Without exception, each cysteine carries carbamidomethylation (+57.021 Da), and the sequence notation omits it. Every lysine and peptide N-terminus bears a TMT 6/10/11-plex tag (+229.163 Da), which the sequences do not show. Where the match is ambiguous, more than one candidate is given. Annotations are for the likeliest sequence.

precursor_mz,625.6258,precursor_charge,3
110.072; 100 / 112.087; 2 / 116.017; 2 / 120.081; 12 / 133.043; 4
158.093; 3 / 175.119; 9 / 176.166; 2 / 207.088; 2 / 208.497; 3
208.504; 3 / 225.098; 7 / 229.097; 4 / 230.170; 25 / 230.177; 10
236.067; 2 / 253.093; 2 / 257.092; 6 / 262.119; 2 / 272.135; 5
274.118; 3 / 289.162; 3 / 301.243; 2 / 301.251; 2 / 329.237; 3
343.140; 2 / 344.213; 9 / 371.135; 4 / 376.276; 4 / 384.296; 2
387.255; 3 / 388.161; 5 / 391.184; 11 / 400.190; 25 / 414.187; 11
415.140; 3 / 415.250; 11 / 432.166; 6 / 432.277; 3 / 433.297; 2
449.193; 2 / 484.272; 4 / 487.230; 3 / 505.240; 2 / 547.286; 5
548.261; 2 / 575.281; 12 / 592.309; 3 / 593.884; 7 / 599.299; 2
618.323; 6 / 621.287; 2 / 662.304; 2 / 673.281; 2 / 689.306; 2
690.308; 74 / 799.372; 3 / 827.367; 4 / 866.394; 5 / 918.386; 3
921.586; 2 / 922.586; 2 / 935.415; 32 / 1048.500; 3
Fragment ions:
y1: 175.119
y2: 289.162
y3: 449.193
y3^2: 225.098
y4: 548.261
y5: 662.304
y7: 866.394
y8: 935.415
y9: 1048.500
b1: 344.213
b2: 415.250
b3: 575.281
b4: 690.308
b5: 827.367
b5^2: 414.187
b7^2: 505.240
y1-NH3: 158.093
y2-NH3: 272.135
y3-NH3: 432.166
y8-NH3: 918.386
b4-NH3: 673.281
a2: 387.255
a3: 547.286
a5: 799.372
internal DH: 253.093
internal FN: 262.119
internal S(-h2o)GF: 274.118
internal S(-h2o)GFN: 388.161
imm(H): 110.072
imm(R-NH3): 112.087
imm(F): 120.081
imm(C(cam)): 133.043
cleaved tag: 230.170
Possible identities: {"NACDHLS(-h2o)GFNVCNR": 0.90}
PTMs: dehydration on S7
Share of listed intensity explained: 73%
Bond coverage: 12 of 13
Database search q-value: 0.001
Protein match: Splicing factor 3B subunit 6 (SF3B6, Q9Y3B4)
Neutral mass: 1873.856 Da

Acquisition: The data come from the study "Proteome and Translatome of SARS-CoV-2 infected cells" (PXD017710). The sample was prepared from Homo sapiens. Sample conditions: run type: fraction series; material: cells; fraction: 7. Proteolysis: trypsin. The instrument in this experiment was Q Exactive HF; ions were fragmented by HCD.